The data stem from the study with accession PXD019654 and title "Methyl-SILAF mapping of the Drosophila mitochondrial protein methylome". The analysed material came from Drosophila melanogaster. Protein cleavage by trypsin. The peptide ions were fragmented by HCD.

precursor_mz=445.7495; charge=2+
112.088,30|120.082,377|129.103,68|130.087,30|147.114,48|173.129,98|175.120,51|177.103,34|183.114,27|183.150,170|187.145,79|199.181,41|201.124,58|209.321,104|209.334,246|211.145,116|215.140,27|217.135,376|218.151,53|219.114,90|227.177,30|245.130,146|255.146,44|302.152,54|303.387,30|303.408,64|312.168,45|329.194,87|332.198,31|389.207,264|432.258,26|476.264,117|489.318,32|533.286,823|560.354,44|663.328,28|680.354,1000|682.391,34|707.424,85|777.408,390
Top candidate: LPFGFGPR
How sure: 99%
Modified residues: none; Precursor error: +3.8 ppm; Intensity explained: 75%; Bonds covered: 6 of 7; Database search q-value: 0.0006; Stretches of unproven order: G6-P7
Annotation:
112.088,30 <immonium R-17>|120.082,377 <immonium F>|129.103,68 <?>|130.087,30 <?>|147.114,48 <?>|173.129,98 <?>|175.120,51 <y1>|177.103,34 <?>|183.114,27 <?>|183.150,170 <a2>|187.145,79 <?>|199.181,41 <?>|201.124,58 <?>|209.321,104 <?>|209.334,246 <?>|211.145,116 <b2>|215.140,27 <?>|217.135,376 <internal PF-28>|218.151,53 <?>|219.114,90 <?>|227.177,30 <?>|245.130,146 <internal PF>|255.146,44 <y2-17>|302.152,54 <internal PFG>|303.387,30 <?>|303.408,64 <?>|312.168,45 <y3-17>|329.194,87 <y3>|332.198,31 <?>|389.207,264 <y7^2+>|432.258,26 <?>|476.264,117 <y4>|489.318,32 <?>|533.286,823 <y5>|560.354,44 <?>|663.328,28 <y6-17>|680.354,1000 <y6>|682.391,34 <?>|707.424,85 <?>|777.408,390 <y7>